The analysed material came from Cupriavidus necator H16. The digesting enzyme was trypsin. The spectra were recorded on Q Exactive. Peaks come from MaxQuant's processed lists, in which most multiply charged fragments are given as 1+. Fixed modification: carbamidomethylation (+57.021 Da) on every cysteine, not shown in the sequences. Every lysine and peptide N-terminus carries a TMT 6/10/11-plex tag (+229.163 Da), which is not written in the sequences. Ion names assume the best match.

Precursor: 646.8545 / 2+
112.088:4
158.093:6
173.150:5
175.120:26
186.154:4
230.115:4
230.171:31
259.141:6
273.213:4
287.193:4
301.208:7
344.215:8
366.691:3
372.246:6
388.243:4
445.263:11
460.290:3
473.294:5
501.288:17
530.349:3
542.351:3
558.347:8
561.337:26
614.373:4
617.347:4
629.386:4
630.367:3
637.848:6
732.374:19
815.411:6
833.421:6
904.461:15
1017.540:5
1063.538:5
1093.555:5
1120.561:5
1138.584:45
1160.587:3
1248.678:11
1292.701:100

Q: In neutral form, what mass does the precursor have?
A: 1291.694 Da, the result of (m/z minus 1.00728) times 2.

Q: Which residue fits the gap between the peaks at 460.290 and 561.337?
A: Gap: 101.047 | Match: threonine (T) | Residue mass: 101.048

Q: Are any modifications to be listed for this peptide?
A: None to report.

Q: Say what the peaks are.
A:
ion	m/z
y(1)	175.120
y(4)	460.290
y(5)	561.337
b(1)	287.193
b(2)	388.243
b(4)	617.347
b(5)	732.374
b(6)	833.421
b(7)	904.461
b(8)	1017.540
y(1)-NH3	158.093
y(2)-NH3	259.141
b(6)-H2O	815.411
precursor-H2O(2+)	637.848
precursor	1292.701
R-NH3 immonium	112.088
whole tag	230.171

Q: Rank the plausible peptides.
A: GTTQDTALTR
Confidence in the match: very high, 99%

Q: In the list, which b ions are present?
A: b1, b2, b4, b5, b6, b7 and b8.

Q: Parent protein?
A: ABC-type transporter, periplasmic component: PAAT family (H16_B1807, Q0K085), residues 153 to 162.